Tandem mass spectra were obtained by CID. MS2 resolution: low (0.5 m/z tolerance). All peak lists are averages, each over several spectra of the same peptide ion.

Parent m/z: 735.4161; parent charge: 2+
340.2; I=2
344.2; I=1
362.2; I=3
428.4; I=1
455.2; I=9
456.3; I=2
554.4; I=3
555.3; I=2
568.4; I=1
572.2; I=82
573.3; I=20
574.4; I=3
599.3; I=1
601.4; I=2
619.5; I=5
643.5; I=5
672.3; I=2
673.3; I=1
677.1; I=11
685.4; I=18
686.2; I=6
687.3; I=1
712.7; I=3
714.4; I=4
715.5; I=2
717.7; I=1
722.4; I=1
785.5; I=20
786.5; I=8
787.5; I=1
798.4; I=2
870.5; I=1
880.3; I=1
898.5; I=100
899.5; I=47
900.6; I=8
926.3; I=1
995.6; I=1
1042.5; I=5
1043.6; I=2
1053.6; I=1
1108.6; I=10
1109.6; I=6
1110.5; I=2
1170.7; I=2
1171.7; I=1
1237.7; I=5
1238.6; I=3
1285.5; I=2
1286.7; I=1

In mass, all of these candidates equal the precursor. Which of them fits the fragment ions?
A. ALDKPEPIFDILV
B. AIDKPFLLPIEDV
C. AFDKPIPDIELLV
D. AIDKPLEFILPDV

Which one? B, AIDKPFLLPIEDV. Tally of matched b and y ions: 7 for A, 18 for B, 5 for C and 8 for D.

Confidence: high
Peak assignments:
- 898.5: b8+
- 572.2: y5+
- 899.5: b8+ isotope
- 573.3: y5+ isotope
- 785.5: b7+
- 685.4: y6+
- 677.1: b12++
- 1108.6: b10+
- 786.5: b7+ isotope
- 1109.6: b10+ isotope
- 619.5: b11++
- 1042.5: y9+
- 1237.7: b11+
- 643.5: y11++
- 1238.6: b11+ isotope
- 554.4: y5-H2O+
- 362.2: y3+
- 1285.5: y11+
- 1043.6: y9+ isotope
- 672.3: b6+
- 1286.7: y11+ isotope
- 673.3: b6+ isotope